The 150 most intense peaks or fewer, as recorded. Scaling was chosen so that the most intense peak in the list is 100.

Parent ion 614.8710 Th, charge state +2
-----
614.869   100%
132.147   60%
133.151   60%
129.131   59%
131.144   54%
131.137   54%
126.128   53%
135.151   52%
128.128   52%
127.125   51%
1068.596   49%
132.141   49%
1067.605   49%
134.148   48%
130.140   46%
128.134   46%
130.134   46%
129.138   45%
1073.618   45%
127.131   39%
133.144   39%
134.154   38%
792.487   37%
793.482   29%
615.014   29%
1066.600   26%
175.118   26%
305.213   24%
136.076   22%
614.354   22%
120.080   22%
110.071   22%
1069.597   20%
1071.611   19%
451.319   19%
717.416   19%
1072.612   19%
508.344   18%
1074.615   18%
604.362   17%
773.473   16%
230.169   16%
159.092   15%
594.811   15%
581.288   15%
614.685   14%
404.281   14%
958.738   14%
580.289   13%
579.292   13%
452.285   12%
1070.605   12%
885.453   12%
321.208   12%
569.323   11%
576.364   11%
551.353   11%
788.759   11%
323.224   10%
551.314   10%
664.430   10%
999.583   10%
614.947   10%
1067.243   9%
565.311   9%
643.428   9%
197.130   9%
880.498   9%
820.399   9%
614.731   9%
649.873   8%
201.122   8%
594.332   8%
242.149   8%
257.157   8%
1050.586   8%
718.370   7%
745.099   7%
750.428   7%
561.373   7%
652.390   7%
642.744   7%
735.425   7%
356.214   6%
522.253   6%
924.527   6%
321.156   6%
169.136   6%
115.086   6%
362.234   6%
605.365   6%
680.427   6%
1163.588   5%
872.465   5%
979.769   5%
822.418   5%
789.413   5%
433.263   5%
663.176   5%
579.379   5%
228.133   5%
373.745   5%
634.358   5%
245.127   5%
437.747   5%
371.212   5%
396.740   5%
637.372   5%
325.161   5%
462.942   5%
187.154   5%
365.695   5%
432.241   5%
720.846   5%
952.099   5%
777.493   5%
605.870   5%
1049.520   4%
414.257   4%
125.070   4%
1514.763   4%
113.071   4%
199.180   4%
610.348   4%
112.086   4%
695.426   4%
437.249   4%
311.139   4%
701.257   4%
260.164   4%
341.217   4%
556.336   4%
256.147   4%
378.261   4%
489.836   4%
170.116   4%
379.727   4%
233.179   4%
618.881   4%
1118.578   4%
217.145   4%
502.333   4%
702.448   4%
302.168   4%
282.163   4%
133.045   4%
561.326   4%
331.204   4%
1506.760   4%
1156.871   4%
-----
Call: (tmtpro)-FVLQVYR
Estimated confidence: very likely
Cleavages seen: 5 of 6 | From protein: Non-lysosomal glucosylceramidase (GBA2, Q9HCG7) | Position in protein: 624-630 | Order not fixed by the main ion series: V5-Y6
Peak assignments: {"112.086": "imm. R-NH3", "120.080": "imm. F", "126.128": "reporter", "127.125": "reporter", "127.131": "reporter", "128.128": "reporter", "128.134": "reporter", "129.131": "reporter", "129.138": "reporter", "130.134": "reporter", "130.140": "reporter", "131.137": "reporter", "131.144": "reporter", "132.141": "reporter", "132.147": "reporter", "133.144": "reporter", "133.151": "reporter", "134.148": "reporter", "134.154": "reporter", "135.151": "reporter", "136.076": "imm. Y", "175.118": "y1", "305.213": "whole tag", "321.156": "y2-NH3", "437.249": "y3", "452.285": "b1", "551.353": "b2", "565.311": "y4", "614.869": "p^2", "664.430": "b3", "792.487": "b4"}

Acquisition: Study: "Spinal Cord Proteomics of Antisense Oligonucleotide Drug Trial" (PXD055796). Source species: Homo sapiens. Conditions of this sample: run type: fraction series; material: spinal cord tissue; extract: high-pH reversed-phase peptide fraction; fraction: 28. Proteolytic enzyme: trypsin. Fragmentation by HCD; spectra measured on Orbitrap Astral.